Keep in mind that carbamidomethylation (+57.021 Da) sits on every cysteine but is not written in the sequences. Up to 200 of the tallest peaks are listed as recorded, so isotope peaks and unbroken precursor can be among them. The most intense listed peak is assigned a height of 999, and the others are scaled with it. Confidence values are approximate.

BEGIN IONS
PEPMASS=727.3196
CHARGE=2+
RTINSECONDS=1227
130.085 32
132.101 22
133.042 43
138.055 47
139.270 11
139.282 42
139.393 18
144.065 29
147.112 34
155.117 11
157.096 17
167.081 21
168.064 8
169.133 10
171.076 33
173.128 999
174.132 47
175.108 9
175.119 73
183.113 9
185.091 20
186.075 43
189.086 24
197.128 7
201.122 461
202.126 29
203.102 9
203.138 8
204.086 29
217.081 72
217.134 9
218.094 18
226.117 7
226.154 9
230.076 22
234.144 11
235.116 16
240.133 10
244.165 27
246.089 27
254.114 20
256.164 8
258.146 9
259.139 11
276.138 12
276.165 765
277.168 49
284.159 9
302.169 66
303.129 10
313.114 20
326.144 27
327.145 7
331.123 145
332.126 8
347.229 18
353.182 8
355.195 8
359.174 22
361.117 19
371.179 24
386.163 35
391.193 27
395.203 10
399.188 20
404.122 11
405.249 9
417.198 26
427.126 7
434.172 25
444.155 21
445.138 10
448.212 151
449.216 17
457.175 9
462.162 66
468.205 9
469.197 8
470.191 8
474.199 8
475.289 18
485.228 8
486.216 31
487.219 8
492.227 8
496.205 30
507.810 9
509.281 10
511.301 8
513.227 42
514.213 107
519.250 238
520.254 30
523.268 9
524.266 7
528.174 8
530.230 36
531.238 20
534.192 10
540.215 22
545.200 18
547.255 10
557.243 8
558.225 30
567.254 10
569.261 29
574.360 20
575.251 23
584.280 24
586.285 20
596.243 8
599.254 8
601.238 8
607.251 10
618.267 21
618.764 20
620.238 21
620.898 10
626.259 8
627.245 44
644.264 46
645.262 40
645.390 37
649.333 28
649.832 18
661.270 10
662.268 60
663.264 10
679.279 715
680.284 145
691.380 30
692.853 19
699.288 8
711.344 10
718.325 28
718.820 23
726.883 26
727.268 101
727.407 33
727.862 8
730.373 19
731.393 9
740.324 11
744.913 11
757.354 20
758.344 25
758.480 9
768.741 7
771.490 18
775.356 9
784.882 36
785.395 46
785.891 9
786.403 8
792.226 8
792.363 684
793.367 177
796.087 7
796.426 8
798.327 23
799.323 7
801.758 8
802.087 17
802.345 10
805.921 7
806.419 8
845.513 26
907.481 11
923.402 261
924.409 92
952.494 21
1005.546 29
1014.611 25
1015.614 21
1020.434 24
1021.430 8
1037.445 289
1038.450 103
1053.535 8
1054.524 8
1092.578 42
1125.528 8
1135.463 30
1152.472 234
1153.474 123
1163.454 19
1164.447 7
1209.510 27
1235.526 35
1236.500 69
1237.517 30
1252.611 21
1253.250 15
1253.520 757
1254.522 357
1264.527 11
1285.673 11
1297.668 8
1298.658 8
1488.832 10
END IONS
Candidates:
* TVTDNMLCAGDTR | secure, 99%
Theoretical neutral mass: 1452.6337 Da
Mass error: -6.2 ppm
Explained intensity: 75%
Bonds covered: 11 of 12
Species: Homo sapiens
Observed mass: 1452.625 Da
Order not fixed by the main ion series: T1-V2
Peak annotations:
133.042 imm(C(cam))
173.128 a2
174.132 a2 M+1
175.119 y1
183.113 b2-H2O
189.086 int. TD-CO
201.122 b2
202.126 b2 M+1
217.081 int. TD
218.094 int. NM-CO
230.076 int. DN
246.089 int. NM
259.139 y2-NH3
276.165 y2
277.168 y2 M+1
284.159 b3-H2O
302.169 b3
313.114 int. TDN-H2O
331.123 int. TDN
332.126 int. TDN M+1
359.174 int. NML
361.117 int. DNM
391.193 y3
399.188 b4-H2O
404.122 int. CAGD
417.198 b4
448.212 y4
449.216 y4 M+1
462.162 int. TDNM
474.199 int. DNML
513.227 b5-H2O
514.213 b5-NH3
519.250 y5
520.254 y5 M+1
644.264 b6-H2O
645.262 b6-H2O M+1
661.270 y6-H2O
679.279 y6
680.284 y6 M+1
757.354 b7-H2O
775.356 b7
792.363 y7
793.367 y7 M+1
923.402 y8
924.409 y8 M+1
1037.445 y9
1038.450 y9 M+1
1152.472 y10
1153.474 y10 M+1
1236.500 y11-NH3
1253.520 y11
1254.522 y11 M+1

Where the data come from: The sample was obtained from Homo sapiens. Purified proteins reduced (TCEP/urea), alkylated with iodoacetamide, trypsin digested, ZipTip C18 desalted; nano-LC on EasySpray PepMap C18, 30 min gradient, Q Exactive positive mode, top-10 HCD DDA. Conditions of this sample: strain: HEK293T; material: recombinant protein purified from conditioned medium; genotype: wild type; protein: LTBP1. The enzyme used for digestion was trypsin. Acquired on Q Exactive with HCD.